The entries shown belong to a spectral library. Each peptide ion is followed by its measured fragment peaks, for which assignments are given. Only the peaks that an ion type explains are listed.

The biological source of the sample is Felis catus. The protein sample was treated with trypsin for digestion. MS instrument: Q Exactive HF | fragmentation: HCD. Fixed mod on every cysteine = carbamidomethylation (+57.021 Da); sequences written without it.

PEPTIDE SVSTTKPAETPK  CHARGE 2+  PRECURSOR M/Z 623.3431
101.1079 ... 236 = imm K, 102.0552 ... 214 = imm E, 129.1025 ... 6738 = y1-H2O, 130.0863 ... 618 = y1-NH3, 147.1129 ... 1663 = y1, 159.1131 ... 10000 = a2, 161.0920 ... 183 = internal ST-CO, 169.0972 ... 204 = b2-H2O, 171.0762 ... 528 = internal ST-H2O, 171.1125 ... 192 = internal TP-CO,
187.1080 ... 3530 = b2, 189.0874 ... 185 = internal ST, 199.1080 ... 263 = internal TP, 212.1395 ... 695 = internal TK-H2O, 226.1548 ... 1041 = y2-H2O, 230.1498 ... 1158 = internal TK, 244.1659 ... 3860 = y2, 256.1283 ... 521 = b3-H2O, 274.1402 ... 579 = b3, 298.1394 ... 640 = internal PAE,
313.1616 ... 888 = y6-NH3 2+, 345.2130 ... 546 = y3, 357.1771 ... 518 = b4-H2O, 399.1886 ... 1354 = internal PAET, 427.2441 ... 199 = y8-H2O 2+, 458.2221 ... 535 = b5-H2O, 521.2853 ... 385 = y10-H2O 2+, 527.2809 ... 619 = y5-H2O, 530.2907 ... 1208 = y10 2+, 642.3451 ... 4080 = y6,
770.4374 ... 653 = y7, 871.4909 ... 827 = y8, 972.5335 ... 447 = y9, 1041.5641 ... 222 = y10-H2O, 1059.5720 ... 1613 = y10
Estimated confidence: almost certain